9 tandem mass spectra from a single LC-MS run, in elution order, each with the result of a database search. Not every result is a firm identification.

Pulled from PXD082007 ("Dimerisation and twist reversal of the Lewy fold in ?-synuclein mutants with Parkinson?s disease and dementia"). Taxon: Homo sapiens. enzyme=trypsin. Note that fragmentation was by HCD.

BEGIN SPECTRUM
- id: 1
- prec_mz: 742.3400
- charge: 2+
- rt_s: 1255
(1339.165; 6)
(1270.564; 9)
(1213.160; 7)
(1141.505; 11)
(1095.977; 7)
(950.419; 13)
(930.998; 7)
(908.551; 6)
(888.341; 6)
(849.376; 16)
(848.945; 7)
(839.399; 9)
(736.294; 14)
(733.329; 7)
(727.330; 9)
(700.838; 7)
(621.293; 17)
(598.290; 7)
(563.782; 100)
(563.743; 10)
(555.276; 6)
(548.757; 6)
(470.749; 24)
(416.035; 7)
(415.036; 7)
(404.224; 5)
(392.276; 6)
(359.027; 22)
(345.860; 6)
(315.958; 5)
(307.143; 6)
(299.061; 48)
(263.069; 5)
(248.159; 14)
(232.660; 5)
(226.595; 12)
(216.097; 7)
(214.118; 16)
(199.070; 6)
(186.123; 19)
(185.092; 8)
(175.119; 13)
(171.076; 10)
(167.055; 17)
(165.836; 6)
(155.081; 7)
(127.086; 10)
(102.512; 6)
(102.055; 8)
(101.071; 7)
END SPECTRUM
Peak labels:
mz,ion
175.119,y1 +R
404.224,y3 +TQ
839.399,y7
1270.564,y11
214.118,b2 +NV
621.293,y5-NH3
186.123,a2
733.329,precursor-H2O 2+
101.071,imm Q
102.055,imm E
Potential peptides:
* NVESTNSNAYTQR 75%

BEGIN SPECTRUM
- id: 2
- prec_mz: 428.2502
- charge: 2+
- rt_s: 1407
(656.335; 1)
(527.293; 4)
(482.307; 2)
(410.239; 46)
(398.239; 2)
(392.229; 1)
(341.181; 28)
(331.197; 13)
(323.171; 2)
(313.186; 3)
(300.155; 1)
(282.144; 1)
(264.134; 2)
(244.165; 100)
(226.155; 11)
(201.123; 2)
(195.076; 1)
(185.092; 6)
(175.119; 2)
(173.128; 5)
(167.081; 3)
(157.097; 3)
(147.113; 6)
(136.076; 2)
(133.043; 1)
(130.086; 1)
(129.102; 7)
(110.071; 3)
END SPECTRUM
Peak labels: nothing assigned
Potential peptides: none found

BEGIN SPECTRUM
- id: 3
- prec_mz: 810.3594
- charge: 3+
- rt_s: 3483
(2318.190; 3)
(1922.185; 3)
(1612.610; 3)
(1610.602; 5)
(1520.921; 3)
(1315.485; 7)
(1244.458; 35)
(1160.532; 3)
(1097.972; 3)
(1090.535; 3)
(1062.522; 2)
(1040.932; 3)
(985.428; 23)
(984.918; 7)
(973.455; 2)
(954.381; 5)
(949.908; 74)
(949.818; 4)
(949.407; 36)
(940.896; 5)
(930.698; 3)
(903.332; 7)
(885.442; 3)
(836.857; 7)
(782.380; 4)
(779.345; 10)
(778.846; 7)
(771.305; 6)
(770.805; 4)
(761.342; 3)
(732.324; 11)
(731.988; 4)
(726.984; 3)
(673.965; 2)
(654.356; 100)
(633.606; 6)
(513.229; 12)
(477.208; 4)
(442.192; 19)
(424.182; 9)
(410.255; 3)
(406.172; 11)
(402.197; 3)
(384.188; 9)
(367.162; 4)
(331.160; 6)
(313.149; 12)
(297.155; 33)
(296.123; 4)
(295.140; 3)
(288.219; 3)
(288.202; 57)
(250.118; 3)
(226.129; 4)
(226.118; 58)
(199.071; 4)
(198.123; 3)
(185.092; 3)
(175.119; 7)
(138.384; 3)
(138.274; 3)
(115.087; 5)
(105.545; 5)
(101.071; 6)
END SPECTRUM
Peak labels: nothing assigned
Potential peptides: unknown

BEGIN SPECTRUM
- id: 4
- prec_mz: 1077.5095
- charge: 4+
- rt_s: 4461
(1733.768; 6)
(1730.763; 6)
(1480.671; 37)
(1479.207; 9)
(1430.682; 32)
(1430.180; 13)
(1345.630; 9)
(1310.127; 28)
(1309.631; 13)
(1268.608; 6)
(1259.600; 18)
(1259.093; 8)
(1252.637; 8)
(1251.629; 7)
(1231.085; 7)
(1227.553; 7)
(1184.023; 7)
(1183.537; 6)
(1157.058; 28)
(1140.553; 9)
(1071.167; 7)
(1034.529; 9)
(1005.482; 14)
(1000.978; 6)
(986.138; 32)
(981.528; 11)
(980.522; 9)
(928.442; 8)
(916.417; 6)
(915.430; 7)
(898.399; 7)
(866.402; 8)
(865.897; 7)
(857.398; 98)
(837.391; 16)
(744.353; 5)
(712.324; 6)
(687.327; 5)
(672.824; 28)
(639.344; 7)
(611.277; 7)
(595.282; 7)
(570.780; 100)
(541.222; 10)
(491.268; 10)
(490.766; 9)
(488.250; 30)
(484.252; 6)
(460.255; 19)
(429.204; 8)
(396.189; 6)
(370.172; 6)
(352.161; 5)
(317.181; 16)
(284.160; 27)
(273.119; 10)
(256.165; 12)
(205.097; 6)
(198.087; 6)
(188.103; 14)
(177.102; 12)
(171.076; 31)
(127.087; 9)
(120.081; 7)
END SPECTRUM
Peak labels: nothing assigned
Potential peptides: no reliable match

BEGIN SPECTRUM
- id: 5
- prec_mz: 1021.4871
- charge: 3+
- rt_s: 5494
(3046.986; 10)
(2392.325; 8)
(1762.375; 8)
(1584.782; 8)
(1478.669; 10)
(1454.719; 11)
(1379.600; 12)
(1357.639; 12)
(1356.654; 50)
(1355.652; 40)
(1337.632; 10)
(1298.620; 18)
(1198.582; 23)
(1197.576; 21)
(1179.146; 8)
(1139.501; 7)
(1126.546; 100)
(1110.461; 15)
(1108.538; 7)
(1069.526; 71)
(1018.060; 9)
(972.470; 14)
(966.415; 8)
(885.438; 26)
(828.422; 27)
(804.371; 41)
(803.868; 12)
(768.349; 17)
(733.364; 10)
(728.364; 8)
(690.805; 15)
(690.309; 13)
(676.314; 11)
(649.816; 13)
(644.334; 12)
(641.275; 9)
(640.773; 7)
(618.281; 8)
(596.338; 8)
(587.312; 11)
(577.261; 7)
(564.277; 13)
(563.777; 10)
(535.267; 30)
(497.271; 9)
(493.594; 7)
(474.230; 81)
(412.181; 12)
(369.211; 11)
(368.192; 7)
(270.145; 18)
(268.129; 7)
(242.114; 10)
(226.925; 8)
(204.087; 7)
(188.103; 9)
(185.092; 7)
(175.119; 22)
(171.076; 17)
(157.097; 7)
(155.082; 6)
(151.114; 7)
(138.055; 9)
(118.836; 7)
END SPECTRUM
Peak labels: nothing assigned
Potential peptides: none found

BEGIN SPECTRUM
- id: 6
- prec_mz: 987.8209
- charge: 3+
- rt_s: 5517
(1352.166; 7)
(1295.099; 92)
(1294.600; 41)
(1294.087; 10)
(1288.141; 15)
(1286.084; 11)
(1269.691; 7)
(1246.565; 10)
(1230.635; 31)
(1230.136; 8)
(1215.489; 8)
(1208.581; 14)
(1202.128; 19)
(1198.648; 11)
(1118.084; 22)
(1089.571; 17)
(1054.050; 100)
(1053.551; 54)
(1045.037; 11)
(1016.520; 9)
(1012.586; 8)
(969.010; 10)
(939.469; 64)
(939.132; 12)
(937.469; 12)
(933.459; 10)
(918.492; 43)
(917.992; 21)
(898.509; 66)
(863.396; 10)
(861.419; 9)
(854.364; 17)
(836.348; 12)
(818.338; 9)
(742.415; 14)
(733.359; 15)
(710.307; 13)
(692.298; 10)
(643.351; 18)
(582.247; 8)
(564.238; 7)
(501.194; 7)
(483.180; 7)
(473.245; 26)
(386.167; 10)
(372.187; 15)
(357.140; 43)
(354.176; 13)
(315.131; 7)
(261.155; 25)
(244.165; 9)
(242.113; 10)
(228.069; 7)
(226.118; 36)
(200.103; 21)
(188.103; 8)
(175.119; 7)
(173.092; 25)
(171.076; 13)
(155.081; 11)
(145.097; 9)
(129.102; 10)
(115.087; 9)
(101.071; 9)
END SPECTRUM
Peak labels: nothing assigned
Potential peptides: unassigned

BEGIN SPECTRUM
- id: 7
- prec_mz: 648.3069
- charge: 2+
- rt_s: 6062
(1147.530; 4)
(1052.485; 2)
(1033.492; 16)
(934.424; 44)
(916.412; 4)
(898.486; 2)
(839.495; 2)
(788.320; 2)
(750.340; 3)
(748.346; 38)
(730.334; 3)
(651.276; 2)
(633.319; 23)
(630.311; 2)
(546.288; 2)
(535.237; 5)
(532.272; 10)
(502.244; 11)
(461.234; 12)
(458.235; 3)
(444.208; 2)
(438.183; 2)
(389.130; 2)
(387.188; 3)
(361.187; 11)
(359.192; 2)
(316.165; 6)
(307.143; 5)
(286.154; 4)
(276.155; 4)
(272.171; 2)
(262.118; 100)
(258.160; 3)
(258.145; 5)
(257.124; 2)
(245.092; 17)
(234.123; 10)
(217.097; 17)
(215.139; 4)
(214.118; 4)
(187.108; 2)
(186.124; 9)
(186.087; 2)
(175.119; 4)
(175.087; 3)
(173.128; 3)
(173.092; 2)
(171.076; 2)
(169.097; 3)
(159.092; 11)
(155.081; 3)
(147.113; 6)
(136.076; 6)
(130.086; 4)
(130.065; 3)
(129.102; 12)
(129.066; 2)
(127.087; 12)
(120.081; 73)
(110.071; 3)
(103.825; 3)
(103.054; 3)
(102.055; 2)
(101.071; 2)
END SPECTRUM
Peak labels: nothing assigned
Potential peptides: not identified

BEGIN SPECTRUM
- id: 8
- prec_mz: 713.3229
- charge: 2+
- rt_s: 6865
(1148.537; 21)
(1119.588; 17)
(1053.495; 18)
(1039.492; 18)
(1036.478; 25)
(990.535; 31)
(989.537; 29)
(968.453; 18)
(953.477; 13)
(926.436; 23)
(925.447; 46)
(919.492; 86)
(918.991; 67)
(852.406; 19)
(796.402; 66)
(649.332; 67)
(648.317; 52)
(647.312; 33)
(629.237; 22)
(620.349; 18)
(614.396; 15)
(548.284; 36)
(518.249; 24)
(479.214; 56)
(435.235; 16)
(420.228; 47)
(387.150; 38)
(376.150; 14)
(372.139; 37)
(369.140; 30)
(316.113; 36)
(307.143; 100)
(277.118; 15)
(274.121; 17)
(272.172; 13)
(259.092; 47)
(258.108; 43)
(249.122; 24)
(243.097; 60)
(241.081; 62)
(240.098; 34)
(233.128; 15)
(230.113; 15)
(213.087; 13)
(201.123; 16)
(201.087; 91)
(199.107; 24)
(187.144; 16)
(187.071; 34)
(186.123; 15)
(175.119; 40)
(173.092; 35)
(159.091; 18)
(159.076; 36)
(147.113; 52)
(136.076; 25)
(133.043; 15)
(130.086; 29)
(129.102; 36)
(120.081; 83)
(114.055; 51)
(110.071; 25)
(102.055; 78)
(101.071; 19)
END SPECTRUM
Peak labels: nothing assigned
Potential peptides: unknown

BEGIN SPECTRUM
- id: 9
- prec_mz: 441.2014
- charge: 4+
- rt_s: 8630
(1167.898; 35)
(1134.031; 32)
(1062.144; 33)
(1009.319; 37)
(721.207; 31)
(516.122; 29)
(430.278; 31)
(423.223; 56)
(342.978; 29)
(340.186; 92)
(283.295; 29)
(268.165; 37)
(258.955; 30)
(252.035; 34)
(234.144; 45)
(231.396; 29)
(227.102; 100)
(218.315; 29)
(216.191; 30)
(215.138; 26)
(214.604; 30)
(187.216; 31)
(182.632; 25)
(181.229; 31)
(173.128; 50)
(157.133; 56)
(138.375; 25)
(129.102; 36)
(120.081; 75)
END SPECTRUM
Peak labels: nothing assigned
Potential peptides: unassigned